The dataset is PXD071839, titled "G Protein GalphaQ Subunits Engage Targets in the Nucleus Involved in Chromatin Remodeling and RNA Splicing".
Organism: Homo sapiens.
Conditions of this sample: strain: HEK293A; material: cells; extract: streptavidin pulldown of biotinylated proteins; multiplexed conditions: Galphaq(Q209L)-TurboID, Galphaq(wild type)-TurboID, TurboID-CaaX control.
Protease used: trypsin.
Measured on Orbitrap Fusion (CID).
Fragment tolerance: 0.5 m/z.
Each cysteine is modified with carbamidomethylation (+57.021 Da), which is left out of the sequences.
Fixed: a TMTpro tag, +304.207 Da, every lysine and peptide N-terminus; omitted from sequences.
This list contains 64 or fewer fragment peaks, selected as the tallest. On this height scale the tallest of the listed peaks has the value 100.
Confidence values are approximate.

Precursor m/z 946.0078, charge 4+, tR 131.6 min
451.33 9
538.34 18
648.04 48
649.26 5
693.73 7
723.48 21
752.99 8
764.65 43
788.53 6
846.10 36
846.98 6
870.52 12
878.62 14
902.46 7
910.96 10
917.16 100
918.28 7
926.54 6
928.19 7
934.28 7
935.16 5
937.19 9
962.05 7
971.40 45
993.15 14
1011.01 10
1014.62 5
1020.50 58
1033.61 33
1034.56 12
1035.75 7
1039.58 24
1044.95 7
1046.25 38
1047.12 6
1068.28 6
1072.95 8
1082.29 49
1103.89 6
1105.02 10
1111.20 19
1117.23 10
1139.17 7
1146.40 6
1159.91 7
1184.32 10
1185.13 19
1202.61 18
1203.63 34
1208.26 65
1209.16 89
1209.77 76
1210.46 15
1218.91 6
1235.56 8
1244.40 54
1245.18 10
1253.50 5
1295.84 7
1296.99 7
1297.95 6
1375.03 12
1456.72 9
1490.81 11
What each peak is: 451.33 y1, 538.34 y2, 648.04 b6++, 723.48 y4, 752.99 b8++, 764.65 b15+++, 846.10 b10++, 870.52 y5, 878.62 b18+++, 917.16 b19+++, 962.05 b12++, 971.40 b20+++, 993.15 y21+++, 1020.50 b21+++, 1033.61 y6, 1034.56 y6 iso1, 1039.58 b22+++, 1046.25 y15++, 1082.29 b23+++, 1103.89 y16++, 1111.20 b24+++ or y24-H2O+++, 1117.23 y24+++, 1139.17 y17++, 1146.40 b15++, 1244.40 y19++, 1253.50 b17++, 1375.03 b19++, 1456.72 b20++, 1490.81 y10
Match: QMLQGKPLADTMRPDTLQDYFGQSK
Match probability: 0.99
Calculated mass: 3780.0160 Da | Share of listed intensity explained: 58% | Backbone bonds with an ion: 16 of 24 | Source protein: ATPase WRNIP1 (WRNIP1, Q96S55) | Taxon: Homo sapiens | Residues the ladder does not order: M2-Q4, G5-K6, P7-L8, T11-M12, R13-D15, T16-L17